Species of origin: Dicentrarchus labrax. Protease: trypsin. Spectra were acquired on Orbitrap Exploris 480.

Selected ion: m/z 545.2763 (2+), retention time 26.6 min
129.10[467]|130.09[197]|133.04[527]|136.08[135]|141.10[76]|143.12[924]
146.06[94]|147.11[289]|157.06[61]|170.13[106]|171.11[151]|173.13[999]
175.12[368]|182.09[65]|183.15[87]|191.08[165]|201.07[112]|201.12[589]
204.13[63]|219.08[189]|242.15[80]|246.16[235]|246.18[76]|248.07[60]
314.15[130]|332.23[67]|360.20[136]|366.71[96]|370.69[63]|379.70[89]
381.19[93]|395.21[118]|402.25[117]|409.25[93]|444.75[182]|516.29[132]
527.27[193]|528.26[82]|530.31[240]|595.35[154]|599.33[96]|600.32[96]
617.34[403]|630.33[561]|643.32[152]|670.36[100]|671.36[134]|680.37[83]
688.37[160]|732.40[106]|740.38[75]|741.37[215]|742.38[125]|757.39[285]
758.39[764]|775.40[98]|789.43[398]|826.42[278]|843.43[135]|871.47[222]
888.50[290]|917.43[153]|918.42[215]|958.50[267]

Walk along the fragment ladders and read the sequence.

From precursor m/z 545.2763 and charge 2+, the neutral mass comes to 1088.538 Da.

Reading the y ions from the C-terminus, with water plus a proton (19.018) as the start:
y1 175.12: +156.10 = R
y2 246.16: +71.04 = A
y? 402.25: +156.09 = maybe R, or G + V; order not shown
y? 516.29: +114.04 = N
y? 630.33: +114.04 = N
y? 758.39: +128.06 = Q
y? 871.47: +113.08 = L/I
y? 958.50: +87.03 = S
Last y ion to whole peptide (MH+): 131.05 = M

These singly charged ions give only part of the sequence: MSLQNN[156.09 Da]AR. L = Leu or Ile.

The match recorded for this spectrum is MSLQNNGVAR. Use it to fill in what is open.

GV accounts for the 156.09 gap (calc. 156.090).
Total: 1088.540 Da calculated, 1088.538 Da from the precursor.

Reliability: 99%
Annotated peaks: 175.12 = y1, 191.08 = a2, 201.07 = b2-18, 219.08 = b2, 246.16 = y2, 314.15 = b3-18, 379.70 = y7^2, 402.25 = y4, 516.29 = y5, 630.33 = y6, 741.37 = y7-17, 758.39 = y7, 871.47 = y8, 958.50 = y9